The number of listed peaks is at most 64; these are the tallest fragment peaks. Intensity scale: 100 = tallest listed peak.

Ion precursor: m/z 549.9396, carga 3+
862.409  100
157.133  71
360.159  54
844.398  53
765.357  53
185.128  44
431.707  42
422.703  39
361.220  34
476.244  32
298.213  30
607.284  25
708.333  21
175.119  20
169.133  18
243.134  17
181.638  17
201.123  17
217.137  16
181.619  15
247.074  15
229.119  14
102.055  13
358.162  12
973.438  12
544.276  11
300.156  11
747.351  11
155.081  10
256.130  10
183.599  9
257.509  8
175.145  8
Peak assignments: 862.409 (y8), 157.133 (a2), 360.159 (internal LMD), 844.398 (y8-H2O), 765.357 (y7), 185.128 (b2), 431.707 (y8++), 422.703 (y8-H2O++), 361.220 (y3), 476.244 (y4), 298.213 (b3), 607.284 (y5), 708.333 (y6), 175.119 (y1), 243.134 (internal LE), 201.123 (internal DL-CO), 247.074 (internal MD), 229.119 (internal DL), 102.055 (Imm-E), 358.162 (internal DLE), 973.438 (y9-H2O), 544.276 (b5), 747.351 (y7-H2O), 155.081 (internal PG), 256.130 (internal PGT)
Sequence: AILMDLEPGTMDSVR - secure, 99%
Modifications: none
Precursor error: -2.3 ppm
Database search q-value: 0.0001
Species: Arabidopsis thaliana
Measured neutral mass: 1646.797 Da

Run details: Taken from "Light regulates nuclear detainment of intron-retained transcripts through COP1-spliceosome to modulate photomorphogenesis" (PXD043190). The sample was obtained from Arabidopsis thaliana. Immunoprecipitation of tagged DCS proteins, on-bead Lys-C/trypsin digestion, StageTip cleanup; Easy-nLC 1200 with a 35 cm C18 column, 75 min gradient; Orbitrap Eclipse DDA with HCD fragmentation and ion-trap MS2. The sample: genotype: DCS2 overexpression (YFP tag); treatment: immunoprecipitation bait DCS2 (YFP tag). Protease: trypsin. MS2 fragmentation method: HCD.